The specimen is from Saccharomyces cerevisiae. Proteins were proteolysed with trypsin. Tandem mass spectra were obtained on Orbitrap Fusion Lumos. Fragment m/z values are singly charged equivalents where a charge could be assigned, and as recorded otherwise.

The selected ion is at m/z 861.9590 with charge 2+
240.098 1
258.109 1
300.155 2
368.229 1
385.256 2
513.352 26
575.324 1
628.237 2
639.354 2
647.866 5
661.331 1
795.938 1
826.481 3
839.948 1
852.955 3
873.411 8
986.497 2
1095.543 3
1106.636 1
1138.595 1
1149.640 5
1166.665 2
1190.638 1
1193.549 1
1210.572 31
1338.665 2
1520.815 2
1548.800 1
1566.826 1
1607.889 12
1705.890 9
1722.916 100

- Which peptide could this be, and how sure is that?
  DAIEQPSRPTDKPLR
Conf.: 99%

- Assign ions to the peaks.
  {"internal EQ-H2O": 240.10, "internal EQ": 258.11, "b3": 300.16, "y3-NH3": 368.23, "y3": 385.26, "y4": 513.35, "y10-NH3²⁺": 575.32, "y11-NH3²⁺": 639.35, "y11²⁺": 647.87, "y14-NH3²⁺": 795.94, "y7": 826.48, "precursor-H2O²⁺": 852.96, "b10": 1095.54, "y10-NH3": 1149.64, "y10": 1166.67, "b11-NH3": 1193.55, "b11": 1210.57, "b12": 1338.67, "a14": 1520.82, "b14": 1548.80, "y14": 1607.89, "precursor": 1722.92}

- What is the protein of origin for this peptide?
  Elongation factor 1-alpha (TEF1, P02994), residues 231 to 245.

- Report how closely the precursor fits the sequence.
  The calculated m/z comes out at 861.9603, for an error of -1.5 ppm.

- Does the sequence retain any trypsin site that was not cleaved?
  No missed cleavages.

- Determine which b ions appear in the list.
  b3, b10, b11, b12 and b14.